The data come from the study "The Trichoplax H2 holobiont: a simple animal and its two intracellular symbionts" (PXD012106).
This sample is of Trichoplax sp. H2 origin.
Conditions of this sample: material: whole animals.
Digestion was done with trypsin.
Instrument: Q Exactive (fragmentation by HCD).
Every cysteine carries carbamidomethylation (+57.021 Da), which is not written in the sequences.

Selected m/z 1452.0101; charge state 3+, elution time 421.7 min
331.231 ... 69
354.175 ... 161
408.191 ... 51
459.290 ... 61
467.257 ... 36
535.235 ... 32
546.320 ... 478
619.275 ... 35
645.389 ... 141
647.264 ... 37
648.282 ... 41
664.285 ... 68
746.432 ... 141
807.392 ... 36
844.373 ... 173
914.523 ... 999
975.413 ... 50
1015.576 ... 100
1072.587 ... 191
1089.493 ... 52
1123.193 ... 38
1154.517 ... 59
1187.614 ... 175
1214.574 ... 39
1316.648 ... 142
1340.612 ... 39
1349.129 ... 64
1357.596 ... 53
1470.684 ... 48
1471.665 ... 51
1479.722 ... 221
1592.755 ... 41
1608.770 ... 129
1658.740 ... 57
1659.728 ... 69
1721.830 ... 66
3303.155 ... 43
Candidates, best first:
  EGLSYNPYFTGGAIGMPQQLFDDMLEYEDGTPATVSQLAK [90%]
Calculated mass: 4353.0134 Da
Matched intensity: 82%
Backbone bonds with an ion: 17 of 39
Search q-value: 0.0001
Order taken from the database: E1-N6, P7-A13, G15-M16, P17-M24, P32-A33, L38-K40
Fragment ions: y3+ 331.23 | PQQ internal 354.18 | PYF internal 408.19 | y4+ 459.29 | PQQL internal 467.26 | LEYE internal 535.24 | y5+ 546.32 | y6+ 645.39 | b6-NH3+ 647.26 | b6+ 664.29 | y7+ 746.43 | y9+ 914.52 | y10+ 1015.58 | y11+ 1072.59 | b10-H2O+ 1154.52 | y12+ 1187.61 | y13+ 1316.65 | b13+ 1357.60 | b14+ 1470.68 | y14+ 1479.72 | y15+ 1608.77 | b16+ 1658.74 | y16+ 1721.83